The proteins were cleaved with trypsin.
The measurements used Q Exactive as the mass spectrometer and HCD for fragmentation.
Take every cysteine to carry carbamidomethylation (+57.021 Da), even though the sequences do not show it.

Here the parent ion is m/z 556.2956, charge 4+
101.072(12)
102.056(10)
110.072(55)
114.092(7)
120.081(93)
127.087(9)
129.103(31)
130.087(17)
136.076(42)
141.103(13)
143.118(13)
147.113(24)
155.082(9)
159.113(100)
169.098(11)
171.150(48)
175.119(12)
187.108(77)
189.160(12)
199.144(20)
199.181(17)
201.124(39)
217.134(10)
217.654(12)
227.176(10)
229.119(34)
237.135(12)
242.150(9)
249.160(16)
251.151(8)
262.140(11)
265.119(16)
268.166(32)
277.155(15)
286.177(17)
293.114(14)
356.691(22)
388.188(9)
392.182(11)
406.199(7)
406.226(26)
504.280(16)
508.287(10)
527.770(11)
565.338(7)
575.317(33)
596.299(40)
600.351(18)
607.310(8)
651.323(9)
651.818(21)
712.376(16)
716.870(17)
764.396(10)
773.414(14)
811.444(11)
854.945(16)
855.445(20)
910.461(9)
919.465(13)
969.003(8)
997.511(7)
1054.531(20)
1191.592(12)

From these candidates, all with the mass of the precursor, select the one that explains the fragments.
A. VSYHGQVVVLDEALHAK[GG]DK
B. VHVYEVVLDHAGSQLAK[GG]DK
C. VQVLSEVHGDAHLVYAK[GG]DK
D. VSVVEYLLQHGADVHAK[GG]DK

Option D: VSVVEYLLQHGADVHAK[GG]DK. Per candidate, the matched b and y ions number 7 for A, 6 for B, 4 for C and 20 for D.

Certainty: high
Fragment ions: immonium Q (101.07), immonium E (102.06), immonium H (110.07), y1-H2O+ (129.10), y1-NH3+ (130.09), immonium Y (136.08), y1+ (147.11), a2+ (159.11), b2-H2O+ (169.10), internal VV-CO (171.15), b2+ (187.11), internal VV (199.14), internal LL-CO (199.18), internal VE-CO (201.12), internal LL (227.18), internal VE (229.12), internal VH (237.14), internal LQ (242.15), internal YL-CO (249.16), y2+ (262.14), internal EY-CO (265.12), b3-H2O+ (268.17), internal YL (277.16), b3+ (286.18), internal EY (293.11), y5++ (356.69), internal EYL-H2O (388.19), internal VEY (392.18), internal EYL (406.20), y6++ (406.23), y3+ (504.28), y9++ (527.77), y4+ (575.32), y10++ (596.30), y11-H2O++ (651.32), y11-NH3++ (651.82), y5+ (712.38), y12++ (716.87), y13++ (773.41), y6+ (811.44), y14++ (854.95), y14++ isotope (855.45), y15-H2O++ (910.46), y15++ (919.47), y16++ (969.00), y8+ (997.51), y9+ (1054.53), y10+ (1191.59)